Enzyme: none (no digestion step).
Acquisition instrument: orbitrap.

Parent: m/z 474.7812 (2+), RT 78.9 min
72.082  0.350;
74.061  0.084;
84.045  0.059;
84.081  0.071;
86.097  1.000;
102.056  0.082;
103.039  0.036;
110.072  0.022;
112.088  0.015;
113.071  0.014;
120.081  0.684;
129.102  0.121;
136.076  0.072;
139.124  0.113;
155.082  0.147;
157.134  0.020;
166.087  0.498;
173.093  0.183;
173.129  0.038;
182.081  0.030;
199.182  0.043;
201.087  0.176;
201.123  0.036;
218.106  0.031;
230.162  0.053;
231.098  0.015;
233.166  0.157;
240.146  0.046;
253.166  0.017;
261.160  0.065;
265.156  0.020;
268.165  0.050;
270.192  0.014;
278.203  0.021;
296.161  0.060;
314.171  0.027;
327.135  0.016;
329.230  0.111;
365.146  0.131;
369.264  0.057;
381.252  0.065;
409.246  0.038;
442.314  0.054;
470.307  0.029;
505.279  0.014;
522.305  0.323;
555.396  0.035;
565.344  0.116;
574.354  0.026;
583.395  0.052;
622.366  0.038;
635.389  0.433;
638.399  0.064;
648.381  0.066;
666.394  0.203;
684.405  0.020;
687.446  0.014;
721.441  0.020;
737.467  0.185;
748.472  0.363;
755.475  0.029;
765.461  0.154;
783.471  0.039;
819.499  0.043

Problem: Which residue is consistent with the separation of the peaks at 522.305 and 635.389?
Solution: The step is 113.084; leucine or isoleucine (L/I) has residue mass 113.084 and matches it.

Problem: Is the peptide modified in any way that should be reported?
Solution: No, none.

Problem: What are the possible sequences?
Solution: EALIRTVF
Confidence: almost certain
Runners-up: n/a

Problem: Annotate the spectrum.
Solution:
166.087 y1
265.156 y2
522.305 y4
635.389 y5
748.472 y6
201.087 b2
314.171 b3
684.405 b6
783.471 b7
505.279 y4-NH3
296.161 b3-H2O
409.246 b4-H2O
565.344 b5-H2O
666.394 b6-H2O
765.461 b7-H2O
102.056 a1
173.093 a2
755.475 a7
173.129 internal-TV-CO
201.123 internal-TV
270.192 internal-IR
470.307 internal-IRTV
72.082 Imm-V
74.061 Imm-T
84.045 Imm-E-H2O
86.097 Imm-L/I
112.088 Imm-R-NH3
120.081 Imm-F

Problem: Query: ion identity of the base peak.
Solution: m/z 86.097 = Imm-L/I; the immonium ion of leucine or isoleucine.